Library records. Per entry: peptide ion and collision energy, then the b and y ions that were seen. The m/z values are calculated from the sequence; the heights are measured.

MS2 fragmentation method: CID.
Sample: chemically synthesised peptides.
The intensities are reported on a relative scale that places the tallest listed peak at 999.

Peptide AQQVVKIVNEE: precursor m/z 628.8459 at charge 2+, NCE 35
<peaks>
866.5458(999) [b8]
526.2984(534) [b5]
391.1460(523) [y3]
555.3193(523) [b10(2+)]
731.3934(476) [y6]
830.4618(476) [y7]
529.2980(430) [y9(2+)]
1057.5887(383) [y9]
929.5302(314) [y8]
427.2299(267) [b4]
603.2985(256) [y5]
980.5887(244) [b9]
767.4774(232) [b7]
328.1616(197) [b3]
490.2144(186) [y4]
200.1030(105) [b2]
490.7980(93) [b9(2+)]
593.3273(93) [y10(2+)]
277.1030(70) [y2]
1109.6313(58) [b10]
327.7003(46) [b6(2+)]
654.3933(46) [b6]
384.2423(35) [b7(2+)]
415.7346(23) [y7(2+)]
433.7766(23) [b8(2+)]
</peaks>

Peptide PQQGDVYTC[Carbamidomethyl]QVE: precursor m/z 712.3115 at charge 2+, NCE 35
<peaks>
625.2940(999) [b6]
799.3291(740) [y6]
788.3574(534) [b7]
636.2657(465) [y5]
889.4050(224) [b8]
1177.4943(207) [b10]
535.2181(189) [y4]
526.2256(121) [b5]
898.3975(103) [y7]
1049.4357(86) [b9]
1276.5626(86) [b11]
247.1288(52) [y2]
354.1772(34) [b3]
375.1874(34) [y3]
1070.4459(34) [y9]
</peaks>

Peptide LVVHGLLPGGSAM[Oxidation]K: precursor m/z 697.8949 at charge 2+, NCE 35
<peaks>
663.3130(999) [y7]
732.4767(753) [b7]
542.2844(720) [y11(2+)]
946.5026(655) [y10]
591.8186(377) [y12(2+)]
619.3926(328) [b6]
776.3971(311) [y8]
449.2871(197) [b4]
1083.5615(164) [y11]
889.4811(147) [y9]
506.3085(115) [b5]
641.3528(49) [y13(2+)]
1182.6300(49) [y12]
1248.6769(49) [b13]
294.1482(33) [y2]
624.8421(33) [b13(2+)]
1030.6044(33) [b11]
1101.6415(33) [b12]
213.1598(16) [b2]
509.2388(16) [y5]
566.2603(16) [y6]
</peaks>

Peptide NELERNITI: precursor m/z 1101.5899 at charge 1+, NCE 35
<peaks>
858.5043(999) [y7]
616.3777(569) [y5]
642.3206(310) [b5]
756.3635(210) [b6]
970.4952(170) [b8]
745.4203(140) [y6]
869.4476(130) [b7]
987.5469(130) [y8]
486.2195(80) [b4]
357.1768(60) [b3]
</peaks>

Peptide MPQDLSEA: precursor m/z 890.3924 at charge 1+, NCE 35
<peaks>
801.3447(999) [b7]
585.2701(859) [b5]
672.3021(480) [b6]
472.1860(360) [b4]
759.3519(270) [y7]
357.1591(160) [b3]
662.2991(120) [y6]
</peaks>

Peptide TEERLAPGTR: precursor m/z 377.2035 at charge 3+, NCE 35
<peaks>
430.2408(999) [y4]
450.2565(759) [y8(2+)]
350.6848(689) [b6(2+)]
215.6241(589) [y4(2+)]
333.1881(240) [y3]
700.3624(210) [b6]
514.7778(130) [y9(2+)]
231.0975(110) [b2]
315.1663(50) [b5(2+)]
516.2413(50) [b4]
251.1426(40) [y5(2+)]
360.1401(40) [b3]
399.2112(40) [b7(2+)]
501.2780(40) [y5]
629.3253(40) [b5]
385.7352(30) [y7(2+)]
175.1190(20) [y1]
276.1666(20) [y2]
258.6243(10) [b4(2+)]
427.7220(10) [b8(2+)]
478.2458(10) [b9(2+)]
</peaks>

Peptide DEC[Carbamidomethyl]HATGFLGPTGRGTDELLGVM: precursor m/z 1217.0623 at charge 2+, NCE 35
<peaks>
1142.5367(999) [b22(2+)]
1093.0026(470) [b21(2+)]
1064.4918(460) [b20(2+)]
1007.9498(290) [b19(2+)]
1402.6995(280) [y14]
1031.4250(170) [b9]
1159.5488(140) [y22(2+)]
918.3411(120) [b8]
1515.7836(110) [y15]
886.8865(100) [b17(2+)]
951.4078(100) [b18(2+)]
1088.4465(80) [b10]
1095.0276(80) [y21(2+)]
1345.6780(80) [y13]
1719.8734(80) [y17]
1772.7656(80) [b17]
1820.9211(80) [y18]
613.2035(70) [b5]
1147.5776(60) [y11]
1015.0122(50) [y20(2+)]
1891.9583(50) [y19]
714.2512(40) [b6]
771.2726(40) [b7]
1499.6696(40) [b14]
542.1664(30) [b4]
877.4335(30) [y8]
1185.4994(30) [b11]
1662.8519(30) [y16]
661.3589(20) [y6]
829.3730(20) [b16(2+)]
1286.5470(20) [b12]
1657.7388(20) [b16]
1901.8082(20) [b18]
910.9642(10) [y18(2+)]
1090.5562(10) [y10]
</peaks>

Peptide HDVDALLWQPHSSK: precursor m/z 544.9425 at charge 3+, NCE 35
<peaks>
764.3937(999) [b7]
555.2885(829) [y5]
651.3097(729) [b6]
869.4265(420) [y7]
683.3471(210) [y6]
435.2169(190) [y7(2+)]
491.7589(130) [y8(2+)]
538.2256(130) [b5]
321.1768(110) [y3]
748.3806(110) [y13(2+)]
475.7402(90) [b8(2+)]
950.4730(90) [b8]
656.8253(80) [b11(2+)]
690.8671(80) [y12(2+)]
278.1479(70) [y5(2+)]
700.3413(70) [b12(2+)]
382.7005(60) [b7(2+)]
458.2358(60) [y4]
467.1885(60) [b4]
583.8195(60) [y10(2+)]
982.5105(50) [y8]
1078.5316(50) [b9]
234.1448(40) [y2]
253.0931(40) [b2]
743.8573(30) [b13(2+)]
326.1585(20) [b6(2+)]
352.1616(20) [b3]
641.3329(20) [y11(2+)]
269.6164(10) [b5(2+)]
342.1772(10) [y6(2+)]
</peaks>

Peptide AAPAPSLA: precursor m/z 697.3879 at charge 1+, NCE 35
<peaks>
555.3137(999) [y6]
608.3402(380) [b7]
387.2238(340) [y4]
495.2562(40) [b6]
626.3508(30) [y7]
311.1714(10) [b4]
458.2609(10) [y5]
</peaks>

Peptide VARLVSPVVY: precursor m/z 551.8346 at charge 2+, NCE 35
<peaks>
461.2976(999) [b9(2+)]
822.5196(360) [b8]
411.7634(220) [b8(2+)]
921.5880(180) [b9]
539.3664(100) [b5]
281.1496(90) [y2]
626.3984(90) [b6]
477.2708(70) [y4]
564.3028(70) [y5]
182.0812(40) [y1]
</peaks>